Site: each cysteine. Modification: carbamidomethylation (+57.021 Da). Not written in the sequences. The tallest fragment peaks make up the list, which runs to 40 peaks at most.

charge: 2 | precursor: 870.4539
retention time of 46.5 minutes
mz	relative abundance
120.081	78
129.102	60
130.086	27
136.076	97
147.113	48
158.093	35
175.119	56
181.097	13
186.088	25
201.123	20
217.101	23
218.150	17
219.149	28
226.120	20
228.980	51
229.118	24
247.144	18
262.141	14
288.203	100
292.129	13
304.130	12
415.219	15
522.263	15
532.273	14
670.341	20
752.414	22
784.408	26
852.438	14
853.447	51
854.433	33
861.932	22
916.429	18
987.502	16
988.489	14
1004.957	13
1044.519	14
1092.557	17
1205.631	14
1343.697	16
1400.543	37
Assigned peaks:
m/z 147.11: y1 +K
m/z 262.14: y2 +D
m/z 522.26: y4 +LM(+15.99)
m/z 1092.56: y9
m/z 1205.63: y10 +L
m/z 784.41: y13++ +PQH
m/z 129.10: y1-H2O
m/z 130.09: y1-NH3
m/z 987.50: y8-H2O
m/z 988.49: y8-NH3
m/z 752.41: y13-CH4SO++
m/z 861.93: precursor-NH3++
Assignment: ATPQHLSQLLELM(+15.99)DK
Confidence in the match: strong
Competing matches: nothing close
Precursor error: +0.5 ppm; Bond coverage: 6 of 14; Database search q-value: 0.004

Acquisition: Experimental condition: organism: Metallosphaera javensis and Candidatus Micrarchaeota ARM-1; material: whole cells; treatment: co-culture with symbiont ARM-1. Proteins were digested with trypsin. MS/MS on Orbitrap Exploris 480, fragmentation by HCD.